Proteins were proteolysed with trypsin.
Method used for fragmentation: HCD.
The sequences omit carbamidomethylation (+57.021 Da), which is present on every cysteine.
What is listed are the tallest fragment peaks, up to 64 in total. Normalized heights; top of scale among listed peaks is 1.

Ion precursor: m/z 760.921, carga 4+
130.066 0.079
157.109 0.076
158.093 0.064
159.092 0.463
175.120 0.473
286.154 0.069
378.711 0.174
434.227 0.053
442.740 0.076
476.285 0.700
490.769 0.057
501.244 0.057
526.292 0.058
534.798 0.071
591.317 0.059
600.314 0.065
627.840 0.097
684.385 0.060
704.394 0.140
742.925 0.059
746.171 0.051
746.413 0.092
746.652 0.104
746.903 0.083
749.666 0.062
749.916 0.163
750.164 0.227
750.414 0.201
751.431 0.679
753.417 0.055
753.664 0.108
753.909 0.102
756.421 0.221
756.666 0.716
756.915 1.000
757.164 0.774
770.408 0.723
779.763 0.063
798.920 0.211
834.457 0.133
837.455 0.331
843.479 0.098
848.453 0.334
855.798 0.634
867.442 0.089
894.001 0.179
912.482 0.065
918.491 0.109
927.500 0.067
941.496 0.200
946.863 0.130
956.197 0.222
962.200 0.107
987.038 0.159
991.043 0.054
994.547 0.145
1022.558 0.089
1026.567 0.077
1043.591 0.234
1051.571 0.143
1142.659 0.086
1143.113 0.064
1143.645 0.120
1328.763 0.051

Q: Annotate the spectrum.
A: 175.12 is y1 | 476.29 is y4 | 591.32 is y5 | 704.39 is y6 | 751.43 is y13²⁺ | 837.46 is y15²⁺ | 894.00 is y16²⁺ | 987.04 is y17²⁺ | 1022.56 is y18²⁺ | 962.20 is y25³⁺ | 286.15 is b2 | 501.24 is b4 | 600.31 is b5 | 756.42 is b6 | 378.71 is b6²⁺ | 442.74 is b7²⁺ | 534.80 is b9²⁺ | 627.84 is b10²⁺ | 684.39 is b11²⁺ | 770.41 is b13²⁺ | 798.92 is b14²⁺ | 848.45 is b15²⁺ | 941.50 is b16²⁺ | 779.76 is b20³⁺ | 855.80 is b22³⁺ | 918.49 is b24³⁺ | 956.20 is b25³⁺ | 157.11 is y1-H2O | 158.09 is y1-NH3 | 843.48 is y7-NH3 | 1043.59 is y9-NH3 | 1142.66 is y10-NH3 | 742.93 is y13-NH3²⁺ | 867.44 is b7-NH3 | 434.23 is b7-NH3²⁺ | 490.77 is b8-NH3²⁺ | 1051.57 is b9-NH3 | 526.29 is b9-NH3²⁺ | 756.67 is precursor-NH3⁴⁺ | 159.09 is Imm-W | 756.92 is precursor-NH3⁴⁺ iso1 | 757.16 is precursor-NH3⁴⁺ iso2

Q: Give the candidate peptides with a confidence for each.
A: RESQVRQLAWIGDGVWVSIRLDSTLR
Conf.: very strong
Alternatives: nothing close

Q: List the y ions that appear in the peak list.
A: y1, y4, y5, y6, y13, y15, y16, y17, y18 and y25.